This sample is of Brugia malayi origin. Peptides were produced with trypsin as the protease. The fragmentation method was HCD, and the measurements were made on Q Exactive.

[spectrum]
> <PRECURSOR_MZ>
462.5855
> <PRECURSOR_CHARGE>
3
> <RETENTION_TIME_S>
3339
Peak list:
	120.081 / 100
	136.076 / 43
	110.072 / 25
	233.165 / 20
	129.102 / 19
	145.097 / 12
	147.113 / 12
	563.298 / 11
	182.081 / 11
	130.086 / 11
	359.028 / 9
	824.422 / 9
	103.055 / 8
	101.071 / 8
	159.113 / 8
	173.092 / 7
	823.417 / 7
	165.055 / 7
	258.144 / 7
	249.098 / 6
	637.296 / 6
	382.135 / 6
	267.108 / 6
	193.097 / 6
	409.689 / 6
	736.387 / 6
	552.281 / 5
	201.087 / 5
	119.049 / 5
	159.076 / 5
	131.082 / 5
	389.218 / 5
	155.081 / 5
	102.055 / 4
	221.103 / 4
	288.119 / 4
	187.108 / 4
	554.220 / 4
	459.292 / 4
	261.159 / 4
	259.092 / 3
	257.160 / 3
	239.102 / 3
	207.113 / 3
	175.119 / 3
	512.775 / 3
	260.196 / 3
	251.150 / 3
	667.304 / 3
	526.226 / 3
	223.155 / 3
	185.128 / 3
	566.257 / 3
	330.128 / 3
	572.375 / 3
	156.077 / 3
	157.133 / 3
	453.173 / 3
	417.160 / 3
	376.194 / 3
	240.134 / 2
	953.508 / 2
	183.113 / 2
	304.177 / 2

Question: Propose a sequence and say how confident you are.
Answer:
1) FLTADEHIALQK | 99%

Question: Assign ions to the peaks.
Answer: immonium Q (101.071); immonium E (102.055); immonium H (110.072); immonium F (120.081); y1-H2O (129.102); y1-NH3 (130.086); y1 (147.113); a2 (233.165); y2-H2O (257.160); y2-NH3 (258.144); b2 (261.159); TAD internal (288.119); DEH internal (382.135); TADE internal (417.160); ADEH internal (453.173); y4 (459.292); y9 2+ (512.775); y10 2+ (563.298); y5 (572.375); y8 (953.508)

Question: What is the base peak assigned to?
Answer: The signal at m/z 120.081 is annotated immonium F: the immonium ion of phenylalanine.

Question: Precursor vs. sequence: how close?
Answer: The expected m/z is 462.5856, making the error -0.3 ppm.